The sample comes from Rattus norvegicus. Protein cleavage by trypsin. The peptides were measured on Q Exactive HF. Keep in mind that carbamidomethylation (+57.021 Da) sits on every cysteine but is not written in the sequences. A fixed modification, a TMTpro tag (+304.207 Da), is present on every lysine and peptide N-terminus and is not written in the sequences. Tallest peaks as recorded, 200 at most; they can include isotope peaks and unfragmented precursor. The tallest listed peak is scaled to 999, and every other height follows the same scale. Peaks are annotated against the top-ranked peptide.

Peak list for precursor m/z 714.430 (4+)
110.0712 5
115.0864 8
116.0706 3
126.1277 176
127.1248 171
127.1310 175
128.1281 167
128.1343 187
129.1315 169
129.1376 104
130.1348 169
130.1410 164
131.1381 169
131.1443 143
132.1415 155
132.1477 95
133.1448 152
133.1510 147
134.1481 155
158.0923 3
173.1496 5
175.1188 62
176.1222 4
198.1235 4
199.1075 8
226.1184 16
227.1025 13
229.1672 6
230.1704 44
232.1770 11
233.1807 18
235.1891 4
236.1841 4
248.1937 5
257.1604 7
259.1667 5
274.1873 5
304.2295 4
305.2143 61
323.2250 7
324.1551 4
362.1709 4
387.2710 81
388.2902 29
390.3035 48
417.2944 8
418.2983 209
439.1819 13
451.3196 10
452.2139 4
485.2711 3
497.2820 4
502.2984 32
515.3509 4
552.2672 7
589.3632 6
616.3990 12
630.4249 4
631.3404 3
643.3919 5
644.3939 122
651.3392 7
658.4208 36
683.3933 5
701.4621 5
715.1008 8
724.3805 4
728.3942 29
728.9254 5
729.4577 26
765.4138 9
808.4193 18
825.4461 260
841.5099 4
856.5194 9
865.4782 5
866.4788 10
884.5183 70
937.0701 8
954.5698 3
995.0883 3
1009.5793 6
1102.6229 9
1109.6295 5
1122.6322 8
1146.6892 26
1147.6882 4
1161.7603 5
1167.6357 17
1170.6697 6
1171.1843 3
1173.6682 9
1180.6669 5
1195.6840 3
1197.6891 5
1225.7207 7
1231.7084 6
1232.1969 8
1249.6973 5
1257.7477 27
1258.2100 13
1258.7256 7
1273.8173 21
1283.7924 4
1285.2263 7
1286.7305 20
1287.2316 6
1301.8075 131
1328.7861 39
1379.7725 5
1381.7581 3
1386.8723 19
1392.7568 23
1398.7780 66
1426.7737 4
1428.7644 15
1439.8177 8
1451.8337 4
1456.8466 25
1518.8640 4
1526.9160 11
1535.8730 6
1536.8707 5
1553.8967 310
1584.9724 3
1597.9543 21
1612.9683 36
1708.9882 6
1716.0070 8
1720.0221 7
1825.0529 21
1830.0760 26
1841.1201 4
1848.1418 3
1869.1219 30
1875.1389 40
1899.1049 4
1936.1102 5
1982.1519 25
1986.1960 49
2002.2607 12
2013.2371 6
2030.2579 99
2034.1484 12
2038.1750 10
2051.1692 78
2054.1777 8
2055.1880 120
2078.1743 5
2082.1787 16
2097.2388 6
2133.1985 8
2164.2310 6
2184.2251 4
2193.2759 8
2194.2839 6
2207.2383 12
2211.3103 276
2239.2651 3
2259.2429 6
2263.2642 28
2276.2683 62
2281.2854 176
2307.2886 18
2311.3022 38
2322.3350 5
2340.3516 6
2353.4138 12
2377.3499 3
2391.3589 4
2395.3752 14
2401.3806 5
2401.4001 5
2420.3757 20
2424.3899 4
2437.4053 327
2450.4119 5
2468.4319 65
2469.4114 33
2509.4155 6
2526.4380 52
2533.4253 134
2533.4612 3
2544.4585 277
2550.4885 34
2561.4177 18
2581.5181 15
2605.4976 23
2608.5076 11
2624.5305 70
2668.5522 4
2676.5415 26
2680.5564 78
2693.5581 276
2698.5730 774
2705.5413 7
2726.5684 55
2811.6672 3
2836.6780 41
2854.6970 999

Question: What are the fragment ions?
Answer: y(1) (175.12), y(2) (274.19), y(3) (387.27), y(4) (502.30), y(5) (631.34), y(6) (728.39), y(7) (825.45), y(8) (1257.75), y(9) (1328.79), y(10) (1456.85), y(10)++ (728.93), y(11) (1553.90), y(12) (1986.20), y(14) (2211.31), y(15) (2340.35), y(15)++ (1170.67), y(16) (2437.41), b(1) (418.30), b(2) (515.35), b(3) (644.39), b(6) (1301.81), b(8) (1526.92), b(9) (1597.95), b(10) (2030.26), b(13) (2353.41), b(14) (2468.43), b(15) (2581.52), y(1)-NH3 (158.09), y(2)-NH3 (257.16), y(4)-NH3 (485.27), y(7)-NH3 (808.42), y(10)-NH3 (1439.82), y(11)-H2O (1535.87), y(13)-NH3 (2097.24), y(15)-H2O (2322.34), y(16)-NH3 (2420.38), b(6)-H2O (1283.79), b(10)-NH3 (2013.24), b(14)-H2O (2450.41), b(14)-H2O++ (1225.72), a(1) (390.30), a(3) (616.40), a(6) (1273.82), a(10) (2002.26), precursor (2854.70), internal-PEP (324.16), internal-PPED (439.18), internal-PEPQ (452.21), internal-PPEDI (552.27), internal-PPEDIV (651.34), internal-PQK (658.42), internal-KPQA (729.46), internal-PEPQK (884.52), internal-PQKPQA (954.57), tag ion (305.21), reporter ion (126.13), reporter ion (127.12), reporter ion (127.13), reporter ion (128.13), reporter ion (128.13), reporter ion (129.13), reporter ion (129.14), reporter ion (130.13), reporter ion (130.14), reporter ion (131.14), reporter ion (131.14), reporter ion (132.14), reporter ion (132.15), reporter ion (133.14), reporter ion (133.15), reporter ion (134.15), y(1) M+1 (176.12), y(11)-H2O M+1 (1536.87)

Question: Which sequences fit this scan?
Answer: LPEPQKPQAKPPEDIVR
How sure: confident, 99%